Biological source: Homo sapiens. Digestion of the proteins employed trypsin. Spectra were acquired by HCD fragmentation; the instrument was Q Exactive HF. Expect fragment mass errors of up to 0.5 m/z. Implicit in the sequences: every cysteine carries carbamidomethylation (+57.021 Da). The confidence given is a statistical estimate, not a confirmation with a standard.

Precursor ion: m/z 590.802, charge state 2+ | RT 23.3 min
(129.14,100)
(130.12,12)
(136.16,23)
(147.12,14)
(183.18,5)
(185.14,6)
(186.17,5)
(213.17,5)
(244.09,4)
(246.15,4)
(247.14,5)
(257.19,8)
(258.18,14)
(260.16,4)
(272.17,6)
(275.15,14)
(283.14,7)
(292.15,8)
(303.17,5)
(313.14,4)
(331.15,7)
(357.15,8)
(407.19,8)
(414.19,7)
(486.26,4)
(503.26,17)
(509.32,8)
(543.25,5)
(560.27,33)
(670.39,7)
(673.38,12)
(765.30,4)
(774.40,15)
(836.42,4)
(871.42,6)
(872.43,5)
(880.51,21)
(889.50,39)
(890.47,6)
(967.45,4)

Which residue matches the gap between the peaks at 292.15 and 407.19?
Peak-to-peak difference 115.04; matches aspartate (D), residue mass 115.03.

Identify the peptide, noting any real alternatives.
YKDTLGPMQK, 99%

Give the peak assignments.
129.14 [y1-H2O+]; 147.12 [y1+]; 257.19 [y2-H2O+]; 258.18 [y2-NH3+]; 275.15 [y2+ or b2-NH3+]; 292.15 [b2+]; 407.19 [b3+]; 486.26 [y4-NH3+]; 503.26 [y4+]; 509.32 [y9++]; 543.25 [y5-NH3+]; 560.27 [y5+]; 673.38 [y6+]; 774.40 [y7+]; 871.42 [y8-H2O+]; 889.50 [y8+]; 890.47 [y8+ isotope]

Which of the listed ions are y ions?
y1, y4, y5, y6, y7, y8 and y9.

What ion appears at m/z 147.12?
Identity of m/z 147.12: y1+ - the last residue (K), charge 1+.

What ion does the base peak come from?
The ion at m/z 129.14 is y1-H2O+, corresponding to the last residue (K), charge 1+ after loss of water.

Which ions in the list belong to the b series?
b2 and b3.